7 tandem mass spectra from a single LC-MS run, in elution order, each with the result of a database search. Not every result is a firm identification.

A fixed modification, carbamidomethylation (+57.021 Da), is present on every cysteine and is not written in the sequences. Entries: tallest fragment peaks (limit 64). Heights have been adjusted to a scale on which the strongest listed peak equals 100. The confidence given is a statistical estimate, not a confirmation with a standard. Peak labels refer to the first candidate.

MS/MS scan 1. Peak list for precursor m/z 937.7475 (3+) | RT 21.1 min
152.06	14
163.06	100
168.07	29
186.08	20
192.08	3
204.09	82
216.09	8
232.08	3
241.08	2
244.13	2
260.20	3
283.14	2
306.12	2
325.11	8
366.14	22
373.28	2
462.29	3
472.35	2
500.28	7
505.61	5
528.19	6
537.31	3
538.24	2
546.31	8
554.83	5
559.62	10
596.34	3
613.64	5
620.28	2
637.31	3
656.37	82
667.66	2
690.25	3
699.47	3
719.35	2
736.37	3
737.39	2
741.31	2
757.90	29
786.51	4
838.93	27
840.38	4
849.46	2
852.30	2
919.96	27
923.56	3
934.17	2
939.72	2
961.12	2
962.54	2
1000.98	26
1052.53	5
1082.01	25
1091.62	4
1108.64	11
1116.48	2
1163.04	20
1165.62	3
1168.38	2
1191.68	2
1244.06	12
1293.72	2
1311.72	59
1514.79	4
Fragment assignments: {"y2 +LK": 260.20, "y3 +L": 373.28, "y4 +V": 472.35, "y7 +GAV": 699.47, "y8 +S": 786.51, "y9 +H": 923.56, "y9(2+)": 462.29, "b6": 538.24, "b7 +V": 637.31, "b8 +V": 736.37, "b9 +L": 849.46, "b10 +L": 962.54, "b3-NH3": 306.12, "b7-NH3": 620.28, "b8-NH3": 719.35, "ox HexNAc-2H2O": 168.07, "ox HexNAc-H2O": 186.08, "ox HexNAc": 204.09, "ox HexHexNAc": 366.14, "Y2(3+)": 505.61, "ox Hex2HexNAc": 528.19, "Y0(2+)": 554.83, "Y3(3+)": 559.62, "Y4(3+)": 613.64, "Y1(2+)": 656.37, "Y5(3+)": 667.66, "Y2(2+)": 757.90, "Y3(2+)": 838.93, "Y4(2+)": 919.96, "Y5(2+)": 1000.98, "Y0": 1108.64, "Y1": 1311.72, "Y2": 1514.79}
Sequence: AN[Glycan:HexNAc2Hex8]HSGAVVLLK (90%)

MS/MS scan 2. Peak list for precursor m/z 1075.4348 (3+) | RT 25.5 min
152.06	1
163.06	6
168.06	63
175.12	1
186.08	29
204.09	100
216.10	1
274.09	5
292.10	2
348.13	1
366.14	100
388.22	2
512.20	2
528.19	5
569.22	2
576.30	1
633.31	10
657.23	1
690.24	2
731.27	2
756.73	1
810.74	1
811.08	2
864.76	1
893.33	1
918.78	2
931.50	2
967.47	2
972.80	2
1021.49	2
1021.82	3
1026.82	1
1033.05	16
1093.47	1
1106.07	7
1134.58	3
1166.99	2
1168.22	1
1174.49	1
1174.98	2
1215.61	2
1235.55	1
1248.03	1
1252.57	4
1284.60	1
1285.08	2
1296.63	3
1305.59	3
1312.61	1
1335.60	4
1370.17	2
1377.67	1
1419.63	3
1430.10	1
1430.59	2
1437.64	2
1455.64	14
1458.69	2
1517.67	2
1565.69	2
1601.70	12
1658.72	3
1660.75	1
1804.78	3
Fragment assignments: {"y1 +R": 175.12, "y5": 633.31, "ox HexNAc-2H2O": 168.06, "ox HexNAc-H2O": 186.08, "ox HexNAc": 204.09, "ox HexHexNAc": 366.14, "ox HexHexNAcFuc": 512.20, "ox Hex2HexNAc": 528.19, "Y0": 1252.57, "Y1": 1455.64, "Y1+Fuc": 1601.70, "Y2": 1658.72, "Y2+Fuc": 1804.78, "internal QS": 216.10}
Sequence: NFTAADWGQSR carrying about 1972 Da of N-glycan of unsettled composition (90%)

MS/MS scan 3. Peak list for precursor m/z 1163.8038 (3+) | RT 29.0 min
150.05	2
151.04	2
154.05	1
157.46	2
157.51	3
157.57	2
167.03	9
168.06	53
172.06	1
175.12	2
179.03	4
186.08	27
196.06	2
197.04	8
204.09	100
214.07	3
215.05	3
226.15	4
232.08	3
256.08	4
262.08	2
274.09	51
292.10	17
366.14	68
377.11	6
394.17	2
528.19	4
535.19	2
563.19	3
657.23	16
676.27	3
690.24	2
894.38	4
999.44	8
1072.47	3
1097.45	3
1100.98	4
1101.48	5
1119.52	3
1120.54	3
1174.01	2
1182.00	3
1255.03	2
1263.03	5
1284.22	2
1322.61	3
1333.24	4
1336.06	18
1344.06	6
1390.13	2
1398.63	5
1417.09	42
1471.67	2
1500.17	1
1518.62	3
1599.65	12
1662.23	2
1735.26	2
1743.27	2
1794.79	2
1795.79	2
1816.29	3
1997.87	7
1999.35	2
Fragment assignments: {"y3 +SCK": 394.17, "y8": 894.38, "y10 +PK": 1119.52, "b2 +TC": 262.08, "b3 +D": 377.11, "b4 +W": 563.19, "b5 +L": 676.27, "a4": 535.19, "ox HexNAc-2H2O": 168.06, "ox HexNAc-H2O": 186.08, "ox HexNAc": 204.09, "ox NeuAc-H2O": 274.09, "ox NeuAc": 292.10, "ox HexHexNAc": 366.14, "ox Hex2HexNAc": 528.19, "ox HexHexNAcNeuAc": 657.23, "Y1(2+)": 999.44, "Y1+Fuc(2+)": 1072.47, "Y2(2+)": 1100.98, "Y2+Fuc(2+)": 1174.01, "Y3(2+)": 1182.00, "Y4(2+)": 1263.03, "Y5(2+)": 1344.06, "Y0": 1794.79, "Y1": 1997.87, "internal PK": 226.15, "Y2(2+) iso1": 1101.48, "Y0 iso1": 1795.79}
Sequence: TCDWLPKPN[Glycan:HexNAc3Hex4Fuc1NeuAc1]MSASCK (90%)

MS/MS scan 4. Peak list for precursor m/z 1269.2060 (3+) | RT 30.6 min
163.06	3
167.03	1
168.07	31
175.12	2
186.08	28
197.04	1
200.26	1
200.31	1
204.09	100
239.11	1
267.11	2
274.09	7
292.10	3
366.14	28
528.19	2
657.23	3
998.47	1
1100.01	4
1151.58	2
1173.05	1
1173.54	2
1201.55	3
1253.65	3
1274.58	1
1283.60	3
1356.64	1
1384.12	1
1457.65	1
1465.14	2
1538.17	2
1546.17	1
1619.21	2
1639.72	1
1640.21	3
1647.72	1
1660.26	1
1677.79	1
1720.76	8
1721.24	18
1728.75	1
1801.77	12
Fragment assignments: {"y1 +R": 175.12, "y10": 1253.65, "b2 +HE": 267.11, "b15": 1720.76, "a2": 239.11, "ox HexNAc-2H2O": 168.07, "ox HexNAc-H2O": 186.08, "ox HexNAc": 204.09, "ox HexHexNAc": 366.14, "ox Hex2HexNAc": 528.19, "Y0(2+)": 998.47, "Y1(2+)": 1100.01, "Y1+Fuc(2+)": 1173.05, "Y2(2+)": 1201.55, "Y2+Fuc(2+)": 1274.58, "Y1+Fuc(2+) iso1": 1173.54}
Sequence: HENTSSSPIQYEFSLTR plus an N-glycan near 1810 Da; its composition is open (90%)

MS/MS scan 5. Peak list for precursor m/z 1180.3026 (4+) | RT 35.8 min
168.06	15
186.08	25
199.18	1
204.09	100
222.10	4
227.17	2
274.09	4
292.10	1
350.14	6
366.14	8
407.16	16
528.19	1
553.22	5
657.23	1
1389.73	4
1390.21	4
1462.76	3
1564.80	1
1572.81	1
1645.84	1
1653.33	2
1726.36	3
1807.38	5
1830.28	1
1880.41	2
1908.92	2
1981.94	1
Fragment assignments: nothing assigned
Sequence: unknown

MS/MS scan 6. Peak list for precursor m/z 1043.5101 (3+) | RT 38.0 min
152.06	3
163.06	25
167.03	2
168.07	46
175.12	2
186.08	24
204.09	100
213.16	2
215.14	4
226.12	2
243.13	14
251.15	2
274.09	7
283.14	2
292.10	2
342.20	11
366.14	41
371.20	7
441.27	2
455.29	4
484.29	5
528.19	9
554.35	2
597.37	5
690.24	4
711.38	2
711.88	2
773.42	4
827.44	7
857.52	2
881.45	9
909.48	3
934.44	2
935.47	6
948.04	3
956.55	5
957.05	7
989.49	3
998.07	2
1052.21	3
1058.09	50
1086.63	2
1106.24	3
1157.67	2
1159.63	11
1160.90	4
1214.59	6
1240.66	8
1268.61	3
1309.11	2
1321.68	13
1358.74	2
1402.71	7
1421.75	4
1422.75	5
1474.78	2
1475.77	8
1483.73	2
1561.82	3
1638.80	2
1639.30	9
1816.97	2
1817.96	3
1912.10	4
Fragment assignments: {"y3 +HSK": 371.20, "y4 +L": 484.29, "y5 +I": 597.37, "y7 +FI": 857.52, "y9 +TQ": 1086.63, "y10 +A": 1157.67, "y12 +SN": 1358.74, "b2 +IE": 243.13, "b3 +V": 342.20, "b4 +L": 455.29, "b5 +V": 554.35, "a2": 215.14, "ox HexNAc-2H2O": 168.07, "ox HexNAc-H2O": 186.08, "ox HexNAc": 204.09, "ox HexHexNAc": 366.14, "ox Hex2HexNAc": 528.19, "Y2(3+)": 773.42, "Y3(3+)": 827.44, "Y4(3+)": 881.45, "Y5(3+)": 935.47, "Y0(2+)": 956.55, "Y1(2+)": 1058.09, "Y2(2+)": 1159.63, "Y3(2+)": 1240.66, "Y4(2+)": 1321.68, "Y5(2+)": 1402.71, "Y0": 1912.10, "internal VL": 213.16, "internal LH": 251.15, "internal EVLV": 441.27, "Y0(2+) iso1": 957.05}
Sequence: IEVLVSNATQFIILHSK, glycosylated (about 1216 Da of glycan, composition uncertain) (90%)

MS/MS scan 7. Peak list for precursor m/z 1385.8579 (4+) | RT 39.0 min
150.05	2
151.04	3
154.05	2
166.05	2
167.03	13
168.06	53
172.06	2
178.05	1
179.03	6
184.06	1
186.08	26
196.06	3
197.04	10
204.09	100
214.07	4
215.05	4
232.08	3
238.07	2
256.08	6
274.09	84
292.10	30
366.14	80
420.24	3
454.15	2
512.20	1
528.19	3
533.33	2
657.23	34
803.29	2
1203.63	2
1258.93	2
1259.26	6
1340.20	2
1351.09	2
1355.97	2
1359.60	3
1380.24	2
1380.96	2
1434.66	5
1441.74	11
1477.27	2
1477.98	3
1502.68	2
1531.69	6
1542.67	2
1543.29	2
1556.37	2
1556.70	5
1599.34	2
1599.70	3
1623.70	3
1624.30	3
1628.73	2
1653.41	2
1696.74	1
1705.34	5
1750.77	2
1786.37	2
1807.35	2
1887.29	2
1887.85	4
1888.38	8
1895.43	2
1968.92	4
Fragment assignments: nothing assigned
Sequence: unknown

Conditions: Protease used: trypsin. Fragmentation used: HCD.